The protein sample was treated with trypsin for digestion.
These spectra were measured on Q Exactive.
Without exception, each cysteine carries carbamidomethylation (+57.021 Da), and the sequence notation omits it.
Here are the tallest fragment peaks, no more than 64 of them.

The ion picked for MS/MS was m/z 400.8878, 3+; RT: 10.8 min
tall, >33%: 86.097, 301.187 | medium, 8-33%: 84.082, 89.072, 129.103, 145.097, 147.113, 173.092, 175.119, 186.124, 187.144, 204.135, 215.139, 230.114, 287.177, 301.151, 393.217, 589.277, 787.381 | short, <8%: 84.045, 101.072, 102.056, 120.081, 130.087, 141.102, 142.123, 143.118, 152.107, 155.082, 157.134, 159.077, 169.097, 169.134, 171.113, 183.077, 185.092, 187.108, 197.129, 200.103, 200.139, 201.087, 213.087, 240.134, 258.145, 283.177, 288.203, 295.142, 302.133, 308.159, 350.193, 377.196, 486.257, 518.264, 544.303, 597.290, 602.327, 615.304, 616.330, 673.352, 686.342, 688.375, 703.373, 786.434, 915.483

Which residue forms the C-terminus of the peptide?
Lysine [K].

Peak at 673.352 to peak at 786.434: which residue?
The difference is 113.082, which corresponds to leucine or isoleucine (L/I), residue mass 113.084.

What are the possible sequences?
LTAEIEKDPGK
Confidence: 99%
Other contenders: n/a

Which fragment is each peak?
y1 = 147.113; y2 = 204.135; y3 = 301.187; y6 = 673.352; y7 = 786.434; y8 = 915.483; b2 = 215.139; y1-H2O = 129.103; y1-NH3 = 130.087; y2-H2O = 186.124; y2-NH3 = 187.108; y3-H2O = 283.177; b2-H2O = 197.129; a2 = 187.144; int. TA-CO = 145.097; int. PG = 155.082; int. TA = 173.092; int. AE-H2O = 183.077; int. DP-CO = 185.092; int. AE = 201.087; int. DP = 213.087; int. EK-H2O = 240.134; int. EK = 258.145; int. TAE = 302.133; int. IEKD = 486.257; imm(E-H2O) = 84.045; imm(K-NH3) = 84.082; imm(L/I) = 86.097; imm(E) = 102.056

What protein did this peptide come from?
Biopolymer transport protein, ExbD/TolR family (MXAN_1447, Q1DCB9), residues 90 to 100.

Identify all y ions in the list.
y1, y2, y3, y6, y7 and y8.

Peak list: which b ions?
b2.